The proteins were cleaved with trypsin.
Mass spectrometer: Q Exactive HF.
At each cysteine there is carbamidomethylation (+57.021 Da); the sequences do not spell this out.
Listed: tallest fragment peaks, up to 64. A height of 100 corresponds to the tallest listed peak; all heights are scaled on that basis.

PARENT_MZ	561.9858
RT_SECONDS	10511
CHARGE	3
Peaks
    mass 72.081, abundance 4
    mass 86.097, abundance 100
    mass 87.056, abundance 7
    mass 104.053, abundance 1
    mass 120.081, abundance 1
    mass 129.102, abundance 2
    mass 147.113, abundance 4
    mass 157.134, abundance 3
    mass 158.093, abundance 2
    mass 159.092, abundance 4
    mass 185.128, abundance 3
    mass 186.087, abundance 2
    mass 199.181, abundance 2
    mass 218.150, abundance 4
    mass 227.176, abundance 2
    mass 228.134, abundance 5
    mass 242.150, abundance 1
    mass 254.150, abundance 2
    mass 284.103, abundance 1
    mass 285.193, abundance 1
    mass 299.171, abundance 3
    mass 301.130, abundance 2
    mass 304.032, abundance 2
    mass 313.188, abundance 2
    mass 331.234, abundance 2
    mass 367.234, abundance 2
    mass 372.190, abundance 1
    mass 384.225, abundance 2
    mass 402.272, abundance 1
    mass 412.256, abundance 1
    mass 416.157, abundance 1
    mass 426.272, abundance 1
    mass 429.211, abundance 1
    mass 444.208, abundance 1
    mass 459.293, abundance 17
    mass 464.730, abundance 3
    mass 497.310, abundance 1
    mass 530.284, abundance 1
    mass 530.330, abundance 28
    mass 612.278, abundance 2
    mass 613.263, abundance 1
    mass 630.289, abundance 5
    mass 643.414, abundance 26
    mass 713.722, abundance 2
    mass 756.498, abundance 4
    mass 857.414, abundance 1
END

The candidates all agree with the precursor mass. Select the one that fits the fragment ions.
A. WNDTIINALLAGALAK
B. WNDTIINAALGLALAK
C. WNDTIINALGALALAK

Answer: A
b and y ions that find a matching peak: 12 for A, 9 for B and 10 for C.

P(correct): 0.99
Fragment assignments: 147.113: y_1, 218.150: y_2, 331.234: y_3, 402.272: y_4, 459.293: y_5, 530.330: y_6, 643.414: y_7, 756.498: y_8, 301.130: b_2, 416.157: b_3, 630.289: b_5, 857.414: b_7, 129.102: y_1-H2O, 284.103: b_2-NH3, 612.278: b_5-H2O, 613.263: b_5-NH3, 157.134: int AL-CO, 158.093: int NA-CO, 185.128: int AL, 186.087: int NA, 199.181: int II-CO, 227.176: int II, 228.134: int IN, 242.150: int LAG, 299.171: int INA, 313.188: int LAGA, 412.256: int IINA, 444.208: int NDTI, 86.097: Imm-L/I, 87.056: Imm-N, 159.092: Imm-W